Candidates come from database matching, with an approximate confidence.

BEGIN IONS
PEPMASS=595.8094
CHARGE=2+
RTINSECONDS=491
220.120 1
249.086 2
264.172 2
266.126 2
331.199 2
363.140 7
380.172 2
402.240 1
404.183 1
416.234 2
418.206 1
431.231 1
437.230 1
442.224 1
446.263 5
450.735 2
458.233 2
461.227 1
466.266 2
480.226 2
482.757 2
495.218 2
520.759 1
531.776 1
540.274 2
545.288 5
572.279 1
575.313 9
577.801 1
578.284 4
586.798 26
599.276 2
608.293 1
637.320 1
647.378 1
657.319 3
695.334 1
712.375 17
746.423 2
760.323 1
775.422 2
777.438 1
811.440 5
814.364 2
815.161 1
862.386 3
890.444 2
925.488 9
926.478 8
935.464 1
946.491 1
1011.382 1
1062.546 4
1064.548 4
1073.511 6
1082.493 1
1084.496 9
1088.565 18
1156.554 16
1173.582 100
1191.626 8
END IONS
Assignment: QHNVHESIAR
Assignment confidence: very high, 99%
Modifications: none
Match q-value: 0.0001
Protein match: XRE family transcriptional regulator (Fjoh_3555, A5FE05)
Residues: 47-56
Taxon: Flavobacterium johnsoniae
Observed mass: 1189.604 Da
Stretches of unproven order: E6-R10
Marked peaks: p-H2O++ at 586.798 | y6 at 712.375 | y5 at 575.313 | y8 at 925.488 | b3-NH3 at 363.140 | y7 at 811.440 | y9 at 1062.546 | b3 at 380.172 | b2 at 266.126 | b5-NH3 at 599.276 | b7-H2O at 814.364 | b4-H2O at 461.227 | y9++ at 531.776

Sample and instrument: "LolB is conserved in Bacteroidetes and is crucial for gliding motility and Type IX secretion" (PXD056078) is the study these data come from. Source species: Flavobacterium johnsoniae. For digestion, trypsin was used. The mass spectrometer used for acquisition was timsTOF Pro.